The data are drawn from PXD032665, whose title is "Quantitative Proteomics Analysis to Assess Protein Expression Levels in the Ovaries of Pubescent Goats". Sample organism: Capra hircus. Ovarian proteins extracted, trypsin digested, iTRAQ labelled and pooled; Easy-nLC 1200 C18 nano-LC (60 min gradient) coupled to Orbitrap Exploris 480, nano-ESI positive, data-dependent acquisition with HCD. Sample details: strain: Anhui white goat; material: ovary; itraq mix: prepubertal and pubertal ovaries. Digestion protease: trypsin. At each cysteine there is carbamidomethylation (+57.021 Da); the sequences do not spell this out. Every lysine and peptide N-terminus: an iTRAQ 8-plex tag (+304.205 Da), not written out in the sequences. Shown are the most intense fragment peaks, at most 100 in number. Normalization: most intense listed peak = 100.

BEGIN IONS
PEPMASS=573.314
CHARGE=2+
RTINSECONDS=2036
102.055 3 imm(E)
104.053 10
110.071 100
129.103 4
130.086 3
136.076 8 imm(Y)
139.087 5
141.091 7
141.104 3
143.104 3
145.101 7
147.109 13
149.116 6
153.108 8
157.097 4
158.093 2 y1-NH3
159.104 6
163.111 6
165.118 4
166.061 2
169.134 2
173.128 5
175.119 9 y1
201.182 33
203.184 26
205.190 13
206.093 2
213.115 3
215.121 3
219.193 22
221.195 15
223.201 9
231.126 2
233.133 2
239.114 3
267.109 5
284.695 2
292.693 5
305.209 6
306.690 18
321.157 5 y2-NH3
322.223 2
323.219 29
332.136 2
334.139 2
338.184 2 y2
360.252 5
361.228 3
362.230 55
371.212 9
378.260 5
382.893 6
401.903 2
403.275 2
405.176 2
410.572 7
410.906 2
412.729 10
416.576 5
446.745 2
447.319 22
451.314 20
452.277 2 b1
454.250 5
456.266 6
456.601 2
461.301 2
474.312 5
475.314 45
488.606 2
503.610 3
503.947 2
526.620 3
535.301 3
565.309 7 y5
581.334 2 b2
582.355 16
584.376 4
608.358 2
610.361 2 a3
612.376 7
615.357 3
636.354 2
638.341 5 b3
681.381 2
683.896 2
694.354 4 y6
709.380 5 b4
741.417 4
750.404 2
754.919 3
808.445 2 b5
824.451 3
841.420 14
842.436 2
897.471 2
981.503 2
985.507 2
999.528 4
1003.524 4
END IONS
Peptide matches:
1) FEGAVYR [0.90]
Molecular formula: C46[13C]7H80N13[15N]O14
Precursor neutral mass: 1144.613 Da
Order not shown by the fragments: none